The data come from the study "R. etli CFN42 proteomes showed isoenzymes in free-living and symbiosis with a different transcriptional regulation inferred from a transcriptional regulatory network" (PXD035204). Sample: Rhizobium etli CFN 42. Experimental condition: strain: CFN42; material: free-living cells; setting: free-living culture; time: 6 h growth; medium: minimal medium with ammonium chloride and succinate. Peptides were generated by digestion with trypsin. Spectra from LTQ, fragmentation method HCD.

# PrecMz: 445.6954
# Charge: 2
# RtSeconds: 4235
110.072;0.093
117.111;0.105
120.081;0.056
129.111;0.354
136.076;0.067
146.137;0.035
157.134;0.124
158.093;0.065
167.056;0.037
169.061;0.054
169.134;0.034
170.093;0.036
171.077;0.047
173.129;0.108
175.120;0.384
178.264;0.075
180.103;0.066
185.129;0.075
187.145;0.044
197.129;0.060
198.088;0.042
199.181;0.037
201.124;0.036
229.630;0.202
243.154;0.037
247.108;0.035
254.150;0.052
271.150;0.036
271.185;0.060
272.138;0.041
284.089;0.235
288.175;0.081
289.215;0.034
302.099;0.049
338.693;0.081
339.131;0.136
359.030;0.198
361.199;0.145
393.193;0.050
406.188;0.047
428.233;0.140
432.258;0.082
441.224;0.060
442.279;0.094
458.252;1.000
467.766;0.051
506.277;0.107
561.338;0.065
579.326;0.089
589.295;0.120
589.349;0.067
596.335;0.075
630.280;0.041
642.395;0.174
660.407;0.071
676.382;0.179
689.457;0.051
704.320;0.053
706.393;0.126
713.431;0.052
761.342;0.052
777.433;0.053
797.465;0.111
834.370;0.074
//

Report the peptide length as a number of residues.
It contains 7 residues.

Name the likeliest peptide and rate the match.
  EGDMPWR | 0.99

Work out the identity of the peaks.
158.093  y1-NH3+
169.061  b2-H2O+
175.120  y1+
284.089  b3-H2O+
302.099  b3+
361.199  y2+
441.224  y3-NH3+
458.252  y3+
589.295  y4+
704.320  y5+
761.342  y6+

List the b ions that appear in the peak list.
b3.

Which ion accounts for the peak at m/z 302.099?
Assignment for m/z 302.099: b3+, i.e. the first 3 residues (EGD), charge 1+.

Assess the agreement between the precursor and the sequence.
The calculated m/z equals 445.6949; accordingly, the error equals +1.1 ppm.